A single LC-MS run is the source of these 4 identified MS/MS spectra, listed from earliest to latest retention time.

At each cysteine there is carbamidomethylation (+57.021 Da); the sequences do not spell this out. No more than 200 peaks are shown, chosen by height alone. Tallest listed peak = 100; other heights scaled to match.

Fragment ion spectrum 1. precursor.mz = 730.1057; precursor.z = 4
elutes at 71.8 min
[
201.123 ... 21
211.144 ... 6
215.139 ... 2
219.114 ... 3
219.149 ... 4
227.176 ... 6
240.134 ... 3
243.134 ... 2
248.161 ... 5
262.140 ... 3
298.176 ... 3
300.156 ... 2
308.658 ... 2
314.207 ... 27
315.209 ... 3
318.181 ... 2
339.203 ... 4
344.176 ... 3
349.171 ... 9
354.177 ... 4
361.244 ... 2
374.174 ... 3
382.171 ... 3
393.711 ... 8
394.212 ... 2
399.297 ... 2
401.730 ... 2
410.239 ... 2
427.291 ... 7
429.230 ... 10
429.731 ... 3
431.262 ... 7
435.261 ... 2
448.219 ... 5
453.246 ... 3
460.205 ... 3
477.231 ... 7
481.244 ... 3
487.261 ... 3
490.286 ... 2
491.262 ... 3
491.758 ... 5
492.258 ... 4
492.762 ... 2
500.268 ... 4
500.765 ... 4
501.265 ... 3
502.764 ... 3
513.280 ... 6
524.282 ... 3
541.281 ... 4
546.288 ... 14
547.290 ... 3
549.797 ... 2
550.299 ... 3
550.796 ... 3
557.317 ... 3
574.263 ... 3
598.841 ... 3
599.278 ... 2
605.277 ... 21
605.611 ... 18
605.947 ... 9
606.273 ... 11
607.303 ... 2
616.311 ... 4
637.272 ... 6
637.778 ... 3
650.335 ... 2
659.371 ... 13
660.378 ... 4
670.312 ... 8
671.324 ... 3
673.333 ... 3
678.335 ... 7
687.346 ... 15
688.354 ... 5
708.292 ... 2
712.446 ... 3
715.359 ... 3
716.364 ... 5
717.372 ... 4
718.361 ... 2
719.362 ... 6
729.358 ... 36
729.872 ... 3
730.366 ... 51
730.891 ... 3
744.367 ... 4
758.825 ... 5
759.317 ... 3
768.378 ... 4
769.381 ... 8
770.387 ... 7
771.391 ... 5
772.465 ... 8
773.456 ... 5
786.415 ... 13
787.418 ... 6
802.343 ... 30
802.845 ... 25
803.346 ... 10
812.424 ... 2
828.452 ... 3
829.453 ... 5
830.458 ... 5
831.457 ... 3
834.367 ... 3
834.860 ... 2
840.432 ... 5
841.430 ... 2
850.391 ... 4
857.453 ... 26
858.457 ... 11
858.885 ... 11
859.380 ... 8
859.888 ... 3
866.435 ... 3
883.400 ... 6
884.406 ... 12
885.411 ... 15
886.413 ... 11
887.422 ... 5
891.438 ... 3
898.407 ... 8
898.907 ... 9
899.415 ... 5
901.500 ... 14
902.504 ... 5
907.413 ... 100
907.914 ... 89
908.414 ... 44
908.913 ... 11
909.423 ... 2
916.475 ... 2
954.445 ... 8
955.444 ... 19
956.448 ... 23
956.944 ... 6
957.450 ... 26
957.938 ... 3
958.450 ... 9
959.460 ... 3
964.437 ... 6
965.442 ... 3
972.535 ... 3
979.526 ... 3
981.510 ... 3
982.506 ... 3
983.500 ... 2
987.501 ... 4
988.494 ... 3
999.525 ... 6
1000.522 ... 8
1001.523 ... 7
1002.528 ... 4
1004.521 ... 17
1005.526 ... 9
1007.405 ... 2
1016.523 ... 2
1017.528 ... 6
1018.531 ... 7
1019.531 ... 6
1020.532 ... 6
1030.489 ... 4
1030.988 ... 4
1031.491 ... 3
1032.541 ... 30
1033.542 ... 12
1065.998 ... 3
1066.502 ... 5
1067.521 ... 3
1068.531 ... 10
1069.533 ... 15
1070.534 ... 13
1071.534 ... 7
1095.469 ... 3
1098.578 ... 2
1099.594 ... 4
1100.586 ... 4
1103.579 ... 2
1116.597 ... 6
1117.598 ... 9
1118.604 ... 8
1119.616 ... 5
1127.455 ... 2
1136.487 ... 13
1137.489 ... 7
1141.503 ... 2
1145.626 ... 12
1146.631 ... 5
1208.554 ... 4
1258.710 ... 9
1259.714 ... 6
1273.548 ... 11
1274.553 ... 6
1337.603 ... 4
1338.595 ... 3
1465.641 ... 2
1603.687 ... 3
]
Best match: IGYNPAAVAFVPISGWHGDNMLEQSDK isolated at M+1 (confidence 0.99)
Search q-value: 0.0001
Peaks accounted for:
ion	m/z
int(IS)	201.123
int(PI)	211.144
int(LE-CO)	215.139
int(AF)	219.114
int(PAA)	240.134
int(LE)	243.134
y2	262.140
int(PIS)	298.176
int(VAF)	318.181
int(PAAV)	339.203
y3	349.171
int(NPAA)	354.177
int(MLE)	374.174
int(PAAVA)	410.239
b4	448.219
y4-NH3	460.205
y4	477.231
int(PISGW)	541.281
b6-NH3	599.278
y16^3	605.277
y16^3 isotope	605.611
y16^3 2nd isotope	605.947
b6	616.311
y11^2	637.272
y11^2 isotope	637.778
b7-NH3	670.312
int(PISGWH)	678.335
b7	687.346
b7 isotope	688.354
y6	719.362
y13^2	758.825
b8-NH3	769.381
b8-NH3 isotope	770.387
b8-NH3 2nd isotope	771.391
b8	786.415
b8 isotope	787.418
y14^2	802.343
y14^2 isotope	802.845
y14^2 2nd isotope	803.346
a9	829.453
a9 isotope	830.458
a9 2nd isotope	831.457
b9-NH3	840.432
b9-NH3 isotope	841.430
y7	850.391
b9	857.453
b9 isotope	858.457
y15^2	858.885
y15^2 isotope	859.380
y15^2 2nd isotope	859.888
y16-H2O^2	898.407
y16-H2O^2 isotope	898.907
y16-H2O^2 2nd isotope	899.415
y16^2	907.413
y16^2 isotope	907.914
y16^2 2nd isotope	908.414
y16^2 3rd isotope	908.913
y8	964.437
y8 isotope	965.442
b10-NH3	987.501
b10	1004.521
b10 isotope	1005.526
y18^2	1030.489
y18^2 isotope	1030.988
y18^2 2nd isotope	1031.491
y19^2	1065.998
y19^2 isotope	1066.502
b11	1103.579
y10	1136.487
y10 isotope	1137.489
y11	1273.548
y11 isotope	1274.553
y14	1603.687

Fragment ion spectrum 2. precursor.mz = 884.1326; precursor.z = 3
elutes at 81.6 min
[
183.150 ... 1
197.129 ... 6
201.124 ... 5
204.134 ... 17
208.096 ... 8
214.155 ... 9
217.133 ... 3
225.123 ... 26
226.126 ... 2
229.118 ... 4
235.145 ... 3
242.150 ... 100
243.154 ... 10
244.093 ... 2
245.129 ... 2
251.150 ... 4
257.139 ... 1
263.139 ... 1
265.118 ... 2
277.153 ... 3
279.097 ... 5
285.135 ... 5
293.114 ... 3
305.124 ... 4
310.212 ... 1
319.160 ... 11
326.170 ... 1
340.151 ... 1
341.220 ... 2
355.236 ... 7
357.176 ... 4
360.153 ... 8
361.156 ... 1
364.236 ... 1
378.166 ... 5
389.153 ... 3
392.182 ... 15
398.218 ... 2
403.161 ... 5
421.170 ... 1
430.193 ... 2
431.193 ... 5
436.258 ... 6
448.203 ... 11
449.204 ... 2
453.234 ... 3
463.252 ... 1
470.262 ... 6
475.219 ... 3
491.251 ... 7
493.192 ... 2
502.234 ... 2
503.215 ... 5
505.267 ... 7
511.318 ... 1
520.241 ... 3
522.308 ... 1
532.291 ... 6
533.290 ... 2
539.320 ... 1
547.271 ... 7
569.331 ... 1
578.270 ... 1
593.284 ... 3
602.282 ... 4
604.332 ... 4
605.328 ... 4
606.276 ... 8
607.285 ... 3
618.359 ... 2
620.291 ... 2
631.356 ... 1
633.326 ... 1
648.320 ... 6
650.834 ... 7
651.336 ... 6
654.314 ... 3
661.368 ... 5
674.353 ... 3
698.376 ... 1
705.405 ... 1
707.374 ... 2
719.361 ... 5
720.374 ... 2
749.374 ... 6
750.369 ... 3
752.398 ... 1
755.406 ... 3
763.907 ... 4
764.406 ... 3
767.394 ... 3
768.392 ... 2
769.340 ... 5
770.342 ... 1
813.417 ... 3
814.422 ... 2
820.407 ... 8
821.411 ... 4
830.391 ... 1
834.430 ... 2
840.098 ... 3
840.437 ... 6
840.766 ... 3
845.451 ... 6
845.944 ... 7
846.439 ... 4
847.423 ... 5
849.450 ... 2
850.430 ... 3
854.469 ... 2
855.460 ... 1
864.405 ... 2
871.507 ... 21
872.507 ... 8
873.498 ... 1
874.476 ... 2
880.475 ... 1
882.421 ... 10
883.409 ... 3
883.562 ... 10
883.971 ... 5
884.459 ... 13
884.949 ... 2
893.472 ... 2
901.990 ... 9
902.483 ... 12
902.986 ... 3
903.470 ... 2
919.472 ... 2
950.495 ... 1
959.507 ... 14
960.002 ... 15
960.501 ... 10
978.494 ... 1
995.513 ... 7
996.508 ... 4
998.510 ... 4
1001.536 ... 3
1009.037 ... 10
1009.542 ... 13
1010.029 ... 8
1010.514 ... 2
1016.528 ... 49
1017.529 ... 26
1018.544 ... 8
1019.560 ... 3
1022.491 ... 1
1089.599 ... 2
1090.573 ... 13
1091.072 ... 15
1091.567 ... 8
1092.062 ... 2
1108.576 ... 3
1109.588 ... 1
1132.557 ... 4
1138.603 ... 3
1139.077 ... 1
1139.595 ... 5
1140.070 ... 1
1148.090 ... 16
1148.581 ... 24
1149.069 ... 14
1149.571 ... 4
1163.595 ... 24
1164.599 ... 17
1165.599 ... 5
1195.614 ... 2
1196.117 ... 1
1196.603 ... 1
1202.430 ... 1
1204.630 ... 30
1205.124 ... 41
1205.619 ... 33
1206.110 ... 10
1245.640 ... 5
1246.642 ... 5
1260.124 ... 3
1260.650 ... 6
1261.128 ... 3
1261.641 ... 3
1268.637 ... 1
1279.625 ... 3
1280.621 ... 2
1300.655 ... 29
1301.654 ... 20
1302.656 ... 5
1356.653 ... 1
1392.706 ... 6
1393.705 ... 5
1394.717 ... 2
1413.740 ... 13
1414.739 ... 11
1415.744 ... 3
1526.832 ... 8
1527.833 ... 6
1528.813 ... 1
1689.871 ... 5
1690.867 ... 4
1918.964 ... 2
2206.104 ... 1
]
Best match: LQLDYVDLYLIHFPVATTVEDGK isolated at M+1 (confidence 0.99)
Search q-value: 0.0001
Peaks accounted for:
ion	m/z
int(PV)	197.129
int(TV)	201.124
y2	204.134
a2	214.155
int(FP-CO)	217.133
b2-NH3	225.123
b2-NH3 isotope	226.126
int(LD)	229.118
int(YV-CO)	235.145
b2	242.150
b2 isotope	243.154
int(FP)	245.129
int(IH)	251.150
int(HF-CO)	257.139
int(YV)	263.139
int(LY)	277.153
int(DY)	279.097
int(HF)	285.135
y3	319.160
b3	355.236
int(QLD)	357.176
int(LIH)	364.236
int(DYV)	378.166
int(LDY)	392.182
int(IHF)	398.218
y4-H2O	430.193
y4	448.203
y4 isotope	449.204
b4-NH3	453.234
b4	470.262
int(LDYV)	491.251
int(DYVD)	493.192
int(DLYL)	505.267
int(QLDY)	520.241
y5	547.271
int(PVATTV)	569.331
a5	605.328
b5	633.326
y6	648.320
y12^2	650.834
y12^2 isotope	651.336
y13-H2O^2	698.376
y13^2	707.374
y7	749.374
y14-NH3^2	755.406
y14^2	763.907
y14^2 isotope	764.406
y8	820.407
y8 isotope	821.411
b7-NH3	830.391
y15^2	845.451
b7	847.423
y16-NH3^2	893.472
y16^2	901.990
y9	919.472
y17-H2O^2	950.495
y17^2	959.507
y17^2 isotope	960.002
y17^2 2nd isotope	960.501
y10-H2O	998.510
b17^2	1001.536
y18^2	1009.037
y18^2 isotope	1009.542
y10	1016.528
y10 isotope	1017.529
y19^2	1090.573
y19^2 isotope	1091.072
y19^2 2nd isotope	1091.567
y19^2 3rd isotope	1092.062
y20-H2O^2	1139.077
y20^2	1148.090
y11	1163.595
y11 isotope	1164.599
y11 2nd isotope	1165.599
y21-H2O^2	1195.614
y21-H2O^2 isotope	1196.117
y21^2	1204.630
y21^2 isotope	1205.124
y21^2 2nd isotope	1205.619
y21^2 3rd isotope	1206.110
y22-NH3^2	1260.124
y22^2	1268.637
y12	1300.655
y12 isotope	1301.654
y12 2nd isotope	1302.656
y13	1413.740
y13 isotope	1414.739
y13 2nd isotope	1415.744
y14	1526.832
y14 isotope	1527.833
y15	1689.871
y15 isotope	1690.867

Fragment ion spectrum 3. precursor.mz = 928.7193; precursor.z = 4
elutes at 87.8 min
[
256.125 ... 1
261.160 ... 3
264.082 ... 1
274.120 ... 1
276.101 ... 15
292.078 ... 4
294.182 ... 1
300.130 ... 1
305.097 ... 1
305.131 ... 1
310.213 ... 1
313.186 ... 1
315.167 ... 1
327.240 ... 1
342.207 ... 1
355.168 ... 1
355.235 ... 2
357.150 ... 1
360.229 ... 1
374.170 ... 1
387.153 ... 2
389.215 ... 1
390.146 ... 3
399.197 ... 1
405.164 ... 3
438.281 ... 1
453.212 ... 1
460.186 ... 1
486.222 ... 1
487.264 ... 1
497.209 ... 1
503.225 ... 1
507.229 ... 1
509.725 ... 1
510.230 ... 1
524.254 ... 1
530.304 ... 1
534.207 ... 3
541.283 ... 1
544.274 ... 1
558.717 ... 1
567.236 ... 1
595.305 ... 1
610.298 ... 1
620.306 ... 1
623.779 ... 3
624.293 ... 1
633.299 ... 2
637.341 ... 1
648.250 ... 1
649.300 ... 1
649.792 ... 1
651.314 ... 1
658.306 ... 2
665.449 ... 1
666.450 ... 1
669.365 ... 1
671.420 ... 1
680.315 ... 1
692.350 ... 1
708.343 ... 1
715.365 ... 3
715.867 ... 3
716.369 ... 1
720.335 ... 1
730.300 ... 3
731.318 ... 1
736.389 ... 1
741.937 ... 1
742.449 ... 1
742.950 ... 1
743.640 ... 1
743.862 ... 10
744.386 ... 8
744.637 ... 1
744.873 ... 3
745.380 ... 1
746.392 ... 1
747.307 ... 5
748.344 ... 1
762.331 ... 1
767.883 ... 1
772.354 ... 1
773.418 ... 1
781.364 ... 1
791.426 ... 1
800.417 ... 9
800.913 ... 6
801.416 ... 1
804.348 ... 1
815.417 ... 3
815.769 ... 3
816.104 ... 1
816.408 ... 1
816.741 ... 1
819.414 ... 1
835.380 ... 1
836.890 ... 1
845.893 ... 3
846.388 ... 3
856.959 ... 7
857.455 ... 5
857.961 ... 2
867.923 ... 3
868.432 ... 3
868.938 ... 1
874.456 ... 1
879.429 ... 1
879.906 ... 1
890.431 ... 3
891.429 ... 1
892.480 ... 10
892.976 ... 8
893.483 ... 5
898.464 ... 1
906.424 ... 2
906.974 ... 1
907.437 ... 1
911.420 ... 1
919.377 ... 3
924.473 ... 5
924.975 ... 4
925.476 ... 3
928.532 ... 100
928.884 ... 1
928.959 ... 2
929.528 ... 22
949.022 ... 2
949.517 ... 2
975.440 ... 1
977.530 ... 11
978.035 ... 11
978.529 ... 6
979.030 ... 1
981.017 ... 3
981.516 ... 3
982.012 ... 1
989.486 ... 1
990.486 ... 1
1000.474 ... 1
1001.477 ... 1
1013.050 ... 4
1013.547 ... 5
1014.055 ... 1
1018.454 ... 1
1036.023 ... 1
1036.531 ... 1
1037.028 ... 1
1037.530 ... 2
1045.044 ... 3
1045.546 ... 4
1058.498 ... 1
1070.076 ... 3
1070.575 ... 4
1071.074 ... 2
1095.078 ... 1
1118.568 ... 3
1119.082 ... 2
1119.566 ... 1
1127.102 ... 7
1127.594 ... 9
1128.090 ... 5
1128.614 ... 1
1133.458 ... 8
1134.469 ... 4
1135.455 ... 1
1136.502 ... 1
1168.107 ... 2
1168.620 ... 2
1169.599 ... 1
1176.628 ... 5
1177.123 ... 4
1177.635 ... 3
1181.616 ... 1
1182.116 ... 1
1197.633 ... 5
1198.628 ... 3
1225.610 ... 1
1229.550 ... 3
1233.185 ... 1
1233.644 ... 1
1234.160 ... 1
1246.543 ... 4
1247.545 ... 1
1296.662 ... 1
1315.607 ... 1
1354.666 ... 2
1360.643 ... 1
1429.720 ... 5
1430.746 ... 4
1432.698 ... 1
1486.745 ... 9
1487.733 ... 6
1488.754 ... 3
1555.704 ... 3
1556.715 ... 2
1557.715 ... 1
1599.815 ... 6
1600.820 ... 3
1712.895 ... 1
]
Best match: CMLENVGDVDLLVNNAGLAILGPLTEVKEEDVDR isolated at M+1 (confidence 0.99)
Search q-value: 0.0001
Peaks accounted for:
ion	m/z
a2	264.082
b2	292.078
int(NNA)	300.130
int(AGLA)	313.186
int(GLAI)	355.235
int(NNAG)	357.150
b3-H2O	387.153
y3	389.215
int(VNNA)	399.197
b3	405.164
b4	534.207
y10^2	610.298
b5	648.250
y12^2	715.365
y12^2 isotope	715.867
y12^2 2nd isotope	716.369
b6-NH3	730.300
b6	747.307
y6	762.331
y14-H2O^2	791.426
y14^2	800.417
y14^2 isotope	800.913
y14^2 2nd isotope	801.416
b7	804.348
y15^2	856.959
y15^2 isotope	857.455
y15^2 2nd isotope	857.961
y7	890.431
y7 isotope	891.429
y16^2	892.480
y16^2 isotope	892.976
y16^2 2nd isotope	893.483
b8	919.377
y17^2	949.022
y17^2 isotope	949.517
y18^2	977.530
y18^2 isotope	978.035
y18^2 2nd isotope	978.529
y18^2 3rd isotope	979.030
y8	989.486
y8 isotope	990.486
y19^2	1013.050
y19^2 isotope	1013.547
y19^2 2nd isotope	1014.055
b9	1018.454
y20^2	1070.076
y20^2 isotope	1070.575
y20^2 2nd isotope	1071.074
y21-NH3^2	1118.568
y21^2	1127.102
y21^2 isotope	1127.594
y21^2 2nd isotope	1128.090
b10	1133.458
b10 isotope	1134.469
y22-NH3^2	1168.107
y22^2	1176.628
y22^2 isotope	1177.123
y23^2	1233.185
b11	1246.543
b11 isotope	1247.545
y12	1429.720
y13	1486.745
b14-NH3	1555.704
b14-NH3 isotope	1556.715
b14-NH3 2nd isotope	1557.715
y14	1599.815
y14 isotope	1600.820
y15	1712.895

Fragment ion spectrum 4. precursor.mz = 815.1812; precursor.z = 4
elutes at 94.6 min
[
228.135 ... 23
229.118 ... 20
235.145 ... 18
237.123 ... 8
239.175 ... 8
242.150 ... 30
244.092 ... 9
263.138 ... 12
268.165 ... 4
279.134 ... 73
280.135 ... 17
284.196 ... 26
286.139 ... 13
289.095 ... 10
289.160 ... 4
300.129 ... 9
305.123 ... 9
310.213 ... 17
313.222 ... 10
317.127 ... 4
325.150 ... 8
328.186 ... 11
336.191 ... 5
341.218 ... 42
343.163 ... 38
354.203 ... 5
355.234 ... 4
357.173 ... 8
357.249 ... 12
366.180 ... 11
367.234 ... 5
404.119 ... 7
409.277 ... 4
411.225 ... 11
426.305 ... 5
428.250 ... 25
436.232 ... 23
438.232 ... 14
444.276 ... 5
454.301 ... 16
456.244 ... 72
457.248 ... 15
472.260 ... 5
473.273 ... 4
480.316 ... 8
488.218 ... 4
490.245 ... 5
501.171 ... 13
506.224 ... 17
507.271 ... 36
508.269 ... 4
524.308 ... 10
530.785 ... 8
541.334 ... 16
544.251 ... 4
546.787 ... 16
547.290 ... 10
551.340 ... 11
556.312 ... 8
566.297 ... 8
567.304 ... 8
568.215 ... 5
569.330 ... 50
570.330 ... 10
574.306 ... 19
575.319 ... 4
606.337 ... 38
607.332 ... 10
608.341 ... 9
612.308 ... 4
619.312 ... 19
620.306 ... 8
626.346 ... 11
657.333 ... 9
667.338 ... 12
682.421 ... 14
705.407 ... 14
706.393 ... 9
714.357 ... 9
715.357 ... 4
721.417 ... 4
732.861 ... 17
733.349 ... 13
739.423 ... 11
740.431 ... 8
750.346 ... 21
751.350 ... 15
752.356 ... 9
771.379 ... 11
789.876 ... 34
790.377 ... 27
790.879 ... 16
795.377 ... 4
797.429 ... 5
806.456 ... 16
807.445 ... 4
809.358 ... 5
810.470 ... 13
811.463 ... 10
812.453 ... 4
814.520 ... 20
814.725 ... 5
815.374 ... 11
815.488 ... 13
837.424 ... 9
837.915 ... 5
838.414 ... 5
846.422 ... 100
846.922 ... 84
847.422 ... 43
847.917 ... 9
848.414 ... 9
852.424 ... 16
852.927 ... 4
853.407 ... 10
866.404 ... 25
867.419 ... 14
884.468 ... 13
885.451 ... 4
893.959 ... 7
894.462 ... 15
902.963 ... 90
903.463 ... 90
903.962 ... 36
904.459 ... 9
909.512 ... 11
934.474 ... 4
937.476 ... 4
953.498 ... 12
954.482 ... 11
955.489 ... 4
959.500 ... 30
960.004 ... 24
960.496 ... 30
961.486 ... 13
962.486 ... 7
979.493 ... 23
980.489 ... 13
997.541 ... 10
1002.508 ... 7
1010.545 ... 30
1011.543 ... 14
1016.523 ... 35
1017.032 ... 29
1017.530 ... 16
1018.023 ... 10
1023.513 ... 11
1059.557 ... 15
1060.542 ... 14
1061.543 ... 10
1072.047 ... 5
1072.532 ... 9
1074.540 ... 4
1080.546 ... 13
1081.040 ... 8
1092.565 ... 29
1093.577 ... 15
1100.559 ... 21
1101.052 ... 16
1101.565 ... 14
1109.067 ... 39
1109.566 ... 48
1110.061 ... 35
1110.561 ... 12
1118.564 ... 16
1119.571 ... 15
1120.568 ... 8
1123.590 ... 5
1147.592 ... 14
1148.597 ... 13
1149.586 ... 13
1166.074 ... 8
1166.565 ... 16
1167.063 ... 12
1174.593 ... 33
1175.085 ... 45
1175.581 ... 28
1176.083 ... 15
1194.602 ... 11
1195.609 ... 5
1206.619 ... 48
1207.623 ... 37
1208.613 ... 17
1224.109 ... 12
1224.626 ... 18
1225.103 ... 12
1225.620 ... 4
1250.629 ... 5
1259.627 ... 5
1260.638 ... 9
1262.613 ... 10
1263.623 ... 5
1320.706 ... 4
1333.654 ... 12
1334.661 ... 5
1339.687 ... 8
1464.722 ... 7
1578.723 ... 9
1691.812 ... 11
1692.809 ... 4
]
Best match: GDIGLIGLAVMGQNLILNMADHGFTVVAFNR isolated at M+1 (confidence 0.99)
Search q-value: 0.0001
Peaks accounted for:
ion	m/z
int(NL)	228.135
int(DI)	229.118
int(GLA)	242.150
int(IGL)	284.196
b3	286.139
y2	289.160
int(GQN)	300.129
int(MGQ)	317.127
b4-H2O	325.150
int(NLI)	341.218
b4	343.163
int(IGLA)	355.234
a5	428.250
y3	436.232
b5-H2O	438.232
int(NLIL)	454.301
b5	456.244
b5 isotope	457.248
int(ILNM)	472.260
y4-NH3	490.245
y4	507.271
a6	541.334
b6	569.330
b6 isotope	570.330
y10^2	574.306
y5	606.337
b7	626.346
y12^2	667.338
y6	705.407
b8-H2O	721.417
y13^2	732.861
b8	739.423
b8 isotope	740.431
y14^2	789.876
y14^2 isotope	790.377
y14^2 2nd isotope	790.879
y7	806.456
b9	810.470
y15-H2O^2	837.424
y15-NH3^2	837.915
y15-NH3^2 isotope	838.414
y15^2	846.422
y15^2 isotope	846.922
y15^2 2nd isotope	847.422
y15^2 3rd isotope	847.917
y16-H2O^2	893.959
y16-NH3^2	894.462
y16^2	902.963
y16^2 isotope	903.463
y16^2 2nd isotope	903.962
y16^2 3rd isotope	904.459
y26^3	934.474
y17^2	959.500
y17^2 isotope	960.004
y9	1010.545
y9 isotope	1011.543
y18^2	1016.523
y18^2 isotope	1017.032
y18^2 2nd isotope	1017.530
y18^2 3rd isotope	1018.023
y19-NH3^2	1072.047
y19^2	1080.546
y19^2 isotope	1081.040
y20-NH3^2	1100.559
y20-NH3^2 isotope	1101.052
y20^2	1109.067
y20^2 isotope	1109.566
y20^2 2nd isotope	1110.061
y20^2 3rd isotope	1110.561
y10	1147.592
y10 isotope	1148.597
y21-NH3^2	1166.074
y21^2	1174.593
y21^2 isotope	1175.085
y21^2 2nd isotope	1175.581
y21^2 3rd isotope	1176.083
y22^2	1224.109
y23-H2O^2	1250.629
y23^2	1259.627
y11	1262.613
y11 isotope	1263.623
y12	1333.654
y12 isotope	1334.661
b14	1339.687
y13	1464.722
y14	1578.723
y15	1691.812
y15 isotope	1692.809

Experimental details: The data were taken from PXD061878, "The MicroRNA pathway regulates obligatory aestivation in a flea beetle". The analysed material came from Psylliodes chrysocephalus. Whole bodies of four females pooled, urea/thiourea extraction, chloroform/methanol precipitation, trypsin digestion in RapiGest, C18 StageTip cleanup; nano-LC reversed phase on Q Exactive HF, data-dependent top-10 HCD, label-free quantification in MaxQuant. Conditions of this sample: material: whole body, adult females (pool of 4). Protease used: trypsin. Note that fragmentation was by HCD.